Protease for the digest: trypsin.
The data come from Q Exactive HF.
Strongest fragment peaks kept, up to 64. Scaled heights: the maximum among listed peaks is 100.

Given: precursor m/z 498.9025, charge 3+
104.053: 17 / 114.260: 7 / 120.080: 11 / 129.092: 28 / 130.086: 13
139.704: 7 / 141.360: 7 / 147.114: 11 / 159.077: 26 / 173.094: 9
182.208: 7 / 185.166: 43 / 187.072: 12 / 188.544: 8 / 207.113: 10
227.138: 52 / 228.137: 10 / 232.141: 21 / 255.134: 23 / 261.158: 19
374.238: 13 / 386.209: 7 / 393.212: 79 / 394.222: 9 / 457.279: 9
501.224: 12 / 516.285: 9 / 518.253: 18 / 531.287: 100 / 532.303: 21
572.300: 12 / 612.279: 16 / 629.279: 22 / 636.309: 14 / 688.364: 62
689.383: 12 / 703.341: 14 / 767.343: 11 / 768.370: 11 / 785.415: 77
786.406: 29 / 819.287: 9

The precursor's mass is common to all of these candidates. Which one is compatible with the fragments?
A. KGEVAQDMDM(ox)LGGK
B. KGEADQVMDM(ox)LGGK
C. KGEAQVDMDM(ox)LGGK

B, sequence KGEADQVMDM(ox)LGGK.

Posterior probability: 0.90
Could also be: KGEADQVM(ox)DMLGGK (0.10)
Interpreted peaks for the first candidate: 629.279 -> b6 | 261.158 -> y3 | 104.053 -> imm(M) | 636.309 -> y6 | 374.238 -> y4 | 130.086 -> y1-NH3 | 501.224 -> b5 | 767.343 -> y7 | 147.114 -> y1 | 457.279 -> y5-CH4SO | 386.209 -> b4